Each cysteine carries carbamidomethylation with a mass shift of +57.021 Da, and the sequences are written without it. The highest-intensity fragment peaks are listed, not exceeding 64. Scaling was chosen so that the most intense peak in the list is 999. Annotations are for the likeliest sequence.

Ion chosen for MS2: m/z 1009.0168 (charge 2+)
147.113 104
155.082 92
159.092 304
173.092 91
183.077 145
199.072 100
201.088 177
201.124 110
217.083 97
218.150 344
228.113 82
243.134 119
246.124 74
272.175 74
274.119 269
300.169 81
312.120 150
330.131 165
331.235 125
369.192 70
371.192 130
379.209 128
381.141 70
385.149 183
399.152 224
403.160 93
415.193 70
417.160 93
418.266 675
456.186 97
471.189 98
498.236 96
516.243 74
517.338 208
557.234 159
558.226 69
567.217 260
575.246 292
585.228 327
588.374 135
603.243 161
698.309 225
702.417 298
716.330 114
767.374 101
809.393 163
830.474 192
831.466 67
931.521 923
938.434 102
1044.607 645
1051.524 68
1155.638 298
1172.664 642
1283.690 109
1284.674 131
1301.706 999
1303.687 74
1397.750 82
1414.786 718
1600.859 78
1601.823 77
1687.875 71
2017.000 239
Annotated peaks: y12 at 1301.706, y9 at 931.521, y13 at 1414.786, y4 at 418.266, y10 at 1044.607, y11 at 1172.664, y2 at 218.150, b5-H2O at 585.228, imm(W) at 159.092, y7 at 702.417, y11-NH3 at 1155.638, a5 at 575.246, internal SW at 274.119, b6-H2O at 698.309, b4-H2O at 399.152, y5 at 517.338, y8 at 830.474, internal ESW-H2O at 385.149, b2 at 201.088, b3 at 330.131, b5 at 603.243, b3-H2O at 312.120, b2-H2O at 183.077, y6 at 588.374, y12-NH3 at 1284.674, internal LEQ at 371.192, y3 at 331.235, internal LE at 243.134, b6 at 716.330, y2-NH3 at 201.124, y12-H2O at 1283.690, y1 at 147.113, internal ES-H2O at 199.072, internal ES at 217.083, internal ESW at 403.160, b4 at 417.160, a2 at 173.092, y13-NH3 at 1397.750, internal WL at 300.169, y14 at 1600.859, internal SW-CO at 246.124, internal WL-CO at 272.175, internal ESWL at 516.243, internal TQNA at 415.193
Candidate sequences: {"EAESWLEQLTQNAVSIAK": 0.99}
PTMs: none
Chemical formula: C88H141N23O31
Theoretical neutral mass: 2016.0164 Da
Mass error: +1.3 ppm
Matched intensity: 83%
Bond coverage: 16 of 17
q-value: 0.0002
Species: Verticillium dahliae
Precursor neutral mass: 2016.019 Da
Residues whose order the peaks leave open: E1-A2

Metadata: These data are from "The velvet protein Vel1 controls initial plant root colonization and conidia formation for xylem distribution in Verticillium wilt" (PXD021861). In terms of species, the sample is from Verticillium dahliae JR2. Conditions of this sample: strain: JR2; material: mycelium; medium: potato dextrose medium; time: 72 h growth; extract: GFP-Trap affinity pull-down. The peptides come from proteins digested with trypsin. Mass spectrometer: Q Exactive HF. Processing: isotope clusters collapsed and converted to charge 1; other peaks left as measured.